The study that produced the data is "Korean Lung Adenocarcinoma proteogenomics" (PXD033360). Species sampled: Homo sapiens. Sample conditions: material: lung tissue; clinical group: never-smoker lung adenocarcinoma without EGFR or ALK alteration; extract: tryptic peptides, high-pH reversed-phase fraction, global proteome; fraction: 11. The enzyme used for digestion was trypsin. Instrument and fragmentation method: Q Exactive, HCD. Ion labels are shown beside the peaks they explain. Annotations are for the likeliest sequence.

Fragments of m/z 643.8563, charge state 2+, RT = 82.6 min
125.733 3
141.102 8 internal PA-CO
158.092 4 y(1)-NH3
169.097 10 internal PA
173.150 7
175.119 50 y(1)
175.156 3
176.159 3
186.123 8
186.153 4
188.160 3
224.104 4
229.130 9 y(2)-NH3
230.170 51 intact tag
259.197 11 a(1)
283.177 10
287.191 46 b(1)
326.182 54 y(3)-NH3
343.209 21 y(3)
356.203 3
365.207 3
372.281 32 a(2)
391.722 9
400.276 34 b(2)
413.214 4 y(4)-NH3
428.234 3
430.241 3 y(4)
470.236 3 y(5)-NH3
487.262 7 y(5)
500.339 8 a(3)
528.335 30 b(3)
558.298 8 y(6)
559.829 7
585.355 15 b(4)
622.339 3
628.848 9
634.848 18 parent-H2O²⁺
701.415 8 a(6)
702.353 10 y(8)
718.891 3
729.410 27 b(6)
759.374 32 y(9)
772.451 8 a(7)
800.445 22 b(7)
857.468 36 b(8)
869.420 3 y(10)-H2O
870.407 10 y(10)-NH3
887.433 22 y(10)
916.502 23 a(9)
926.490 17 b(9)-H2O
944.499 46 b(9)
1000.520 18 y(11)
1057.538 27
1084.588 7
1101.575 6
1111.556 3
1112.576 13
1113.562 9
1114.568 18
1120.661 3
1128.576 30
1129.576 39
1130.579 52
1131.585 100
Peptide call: (+229.16)-GLQGGSAGSPAR
P(correct): 99%
Runners-up: -
Modifications: a TMT 6/10/11-plex tag on the N-terminus | Calculated mass: 1285.6942 Da | Precursor error: +3.0 ppm | Cleavages seen: 9 of 11 | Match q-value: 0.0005 | Protein: Filamin-A (FLNA, P21333) | Taxon: Homo sapiens | Peptide ends: one end was not made by the enzyme | Residues the ladder does not order: G5-S6, P10-A11